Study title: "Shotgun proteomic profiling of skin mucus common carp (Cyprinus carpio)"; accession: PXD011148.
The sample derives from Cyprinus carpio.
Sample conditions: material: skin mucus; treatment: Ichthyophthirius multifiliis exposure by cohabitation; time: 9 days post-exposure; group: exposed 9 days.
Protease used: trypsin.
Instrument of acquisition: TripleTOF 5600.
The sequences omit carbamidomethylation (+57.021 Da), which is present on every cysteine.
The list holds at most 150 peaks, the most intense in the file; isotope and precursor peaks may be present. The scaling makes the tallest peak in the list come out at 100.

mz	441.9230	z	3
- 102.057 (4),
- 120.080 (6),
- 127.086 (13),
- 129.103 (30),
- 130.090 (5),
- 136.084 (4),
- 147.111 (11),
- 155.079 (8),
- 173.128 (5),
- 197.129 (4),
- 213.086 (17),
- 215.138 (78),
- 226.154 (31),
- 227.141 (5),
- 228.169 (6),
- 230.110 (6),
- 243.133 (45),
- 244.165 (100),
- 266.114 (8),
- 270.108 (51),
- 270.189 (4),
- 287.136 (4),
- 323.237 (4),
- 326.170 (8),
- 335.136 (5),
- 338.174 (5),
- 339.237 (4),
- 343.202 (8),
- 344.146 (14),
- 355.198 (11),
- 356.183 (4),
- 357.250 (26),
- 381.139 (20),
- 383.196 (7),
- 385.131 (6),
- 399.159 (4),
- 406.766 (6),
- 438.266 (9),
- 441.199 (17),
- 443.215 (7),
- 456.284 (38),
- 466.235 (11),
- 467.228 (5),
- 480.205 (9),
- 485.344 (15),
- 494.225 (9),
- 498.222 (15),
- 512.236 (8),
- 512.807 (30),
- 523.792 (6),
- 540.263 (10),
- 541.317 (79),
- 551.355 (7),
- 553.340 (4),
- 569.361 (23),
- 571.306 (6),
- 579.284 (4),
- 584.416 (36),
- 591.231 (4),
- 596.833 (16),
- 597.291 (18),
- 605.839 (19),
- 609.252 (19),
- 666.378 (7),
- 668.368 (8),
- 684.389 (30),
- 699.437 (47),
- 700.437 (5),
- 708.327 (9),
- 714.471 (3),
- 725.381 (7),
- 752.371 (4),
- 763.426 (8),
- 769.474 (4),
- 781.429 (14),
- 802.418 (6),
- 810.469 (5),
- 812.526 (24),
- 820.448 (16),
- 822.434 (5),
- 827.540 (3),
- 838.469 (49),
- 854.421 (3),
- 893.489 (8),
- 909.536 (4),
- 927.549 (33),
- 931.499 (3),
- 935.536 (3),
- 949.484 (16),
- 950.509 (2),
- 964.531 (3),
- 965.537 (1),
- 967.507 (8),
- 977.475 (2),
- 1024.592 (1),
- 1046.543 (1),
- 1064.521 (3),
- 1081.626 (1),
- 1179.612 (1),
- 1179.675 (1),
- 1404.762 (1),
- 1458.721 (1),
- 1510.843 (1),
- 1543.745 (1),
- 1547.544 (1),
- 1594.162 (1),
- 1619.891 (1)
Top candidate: LEGPDLDVKIPK 0.99
Monoisotopic mass: 1322.7446 Da
Explained intensity: 64%
Backbone bonds with an ion: 11 of 11
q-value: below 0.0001
Observed mass: 1322.747 Da
Order taken from the database: none
Peak labels:
* 129.103 = y1-H2O
* 147.111 = y1
* 213.086 = int PD
* 215.138 = a2
* 226.154 = y2-H2O
* 227.141 = y2-NH3
* 228.169 = int VK
* 243.133 = b2
* 244.165 = y2
* 270.108 = int GPD
* 326.170 = int PDL
* 339.237 = y3-H2O
* 344.146 = int DLD
* 357.250 = y3
* 383.196 = int GPDL
* 406.766 = y7^2
* 441.199 = int PDLD
* 443.215 = int DLDV
* 456.284 = int LDVK
* 485.344 = y4
* 494.225 = b5-H2O
* 512.236 = b5
* 512.807 = y9^2
* 540.263 = int PDLDV
* 541.317 = y10^2
* 584.416 = y5
* 596.833 = y11-H2O^2
* 605.839 = y11^2
* 699.437 = y6
* 700.437 = y6 iso1
* 812.526 = y7
* 909.536 = y8-H2O
* 927.549 = y8
* 949.484 = b9-H2O
* 967.507 = b9
* 1024.592 = y9
* 1081.626 = y10